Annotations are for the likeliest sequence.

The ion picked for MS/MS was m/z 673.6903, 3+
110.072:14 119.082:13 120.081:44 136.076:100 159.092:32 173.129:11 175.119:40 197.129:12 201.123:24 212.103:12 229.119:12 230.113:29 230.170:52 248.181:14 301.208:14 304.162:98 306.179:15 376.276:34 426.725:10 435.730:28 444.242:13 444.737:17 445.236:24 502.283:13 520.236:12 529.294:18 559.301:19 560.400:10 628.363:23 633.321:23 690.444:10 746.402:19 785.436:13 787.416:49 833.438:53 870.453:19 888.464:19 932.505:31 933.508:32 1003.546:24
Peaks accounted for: y(2) (304.162) | y(7) (833.438) | cleaved tag (230.170) | b(6) (787.416) | y(1) (175.119) | y(8) isotope (933.508) | y(8) (932.505) | internal TQ (230.113) | internal SL (201.123) | y(9) (1003.546) | y(5) (633.321) | y(6) (746.402) | b(4) (559.301) | b(7) (888.464) | b(7)-H2O (870.453) | b(1) (301.208) | b(3) (502.283) | y(4) (520.236) | internal TQ-H2O (212.103) | internal DI (229.119) | internal SL-CO (173.129)
Best hit: (+229.16)-ASNGDITQAVSLLTDER 0.99
Chemical formula: C81[13C]4H144N23[15N]O32 | Precursor mass error: +0.4 ppm | Protein match: Ubiquitin carboxyl-terminal hydrolase 28 (USP28, Q96RU2) | Observed mass: 2018.049 Da

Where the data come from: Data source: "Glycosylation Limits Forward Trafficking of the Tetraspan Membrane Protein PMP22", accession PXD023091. The sample was obtained from Homo sapiens. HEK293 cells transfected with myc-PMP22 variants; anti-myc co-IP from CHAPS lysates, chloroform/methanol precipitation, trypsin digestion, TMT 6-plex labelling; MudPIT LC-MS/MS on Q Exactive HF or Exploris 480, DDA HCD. Sample details: strain: HEK293; material: cell lysate; treatment: anti-myc co-immunoprecipitation (PMP22 bait); extract: anti-myc immunoprecipitate; method: TMT 6-plex, MudPIT LC-MS/MS. enzyme=trypsin. The method of fragmentation was HCD.